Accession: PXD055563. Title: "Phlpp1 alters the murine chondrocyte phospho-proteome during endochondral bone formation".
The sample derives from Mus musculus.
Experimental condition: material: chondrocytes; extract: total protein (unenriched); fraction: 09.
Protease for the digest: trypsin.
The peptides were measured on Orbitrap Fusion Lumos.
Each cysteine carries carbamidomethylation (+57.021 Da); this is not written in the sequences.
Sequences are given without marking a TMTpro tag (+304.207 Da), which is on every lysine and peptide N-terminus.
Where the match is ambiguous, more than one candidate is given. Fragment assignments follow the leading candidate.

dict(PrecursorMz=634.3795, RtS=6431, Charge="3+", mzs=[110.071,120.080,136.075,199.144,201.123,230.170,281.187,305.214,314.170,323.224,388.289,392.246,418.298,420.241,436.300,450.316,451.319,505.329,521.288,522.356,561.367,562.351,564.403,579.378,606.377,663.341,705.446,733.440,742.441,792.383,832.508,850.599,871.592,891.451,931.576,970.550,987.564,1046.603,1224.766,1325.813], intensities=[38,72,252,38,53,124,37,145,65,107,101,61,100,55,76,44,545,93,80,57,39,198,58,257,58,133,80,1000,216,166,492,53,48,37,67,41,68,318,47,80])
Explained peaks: Y immonium 136.08, internal-VV 199.14, tag ion 305.21, internal-VVD 314.17, b1 392.25, y1 451.32, b2 505.33, y2-H2O 561.37, y2-NH3 562.35, y2 579.38, a3 606.38, a4 705.45, b4 733.44, y3 742.44, b5 832.51, b6 931.58, y5 970.55, b7 1046.60
ID: SLEVVVDLYQK - confident, 99%
PTMs: only the fixed ones; Calculated monoisotopic mass: 1900.1167 Da; Mass error: +0.0 ppm; Intensity explained: 71%; Cleavages seen: 9 of 10; Protein match: Protein MON2 homolog (Mon2, Q80TL7); Location: 1411-1421; Species: Mus musculus; Neutral mass: 1900.117 Da; Stretches of unproven order: E3-V4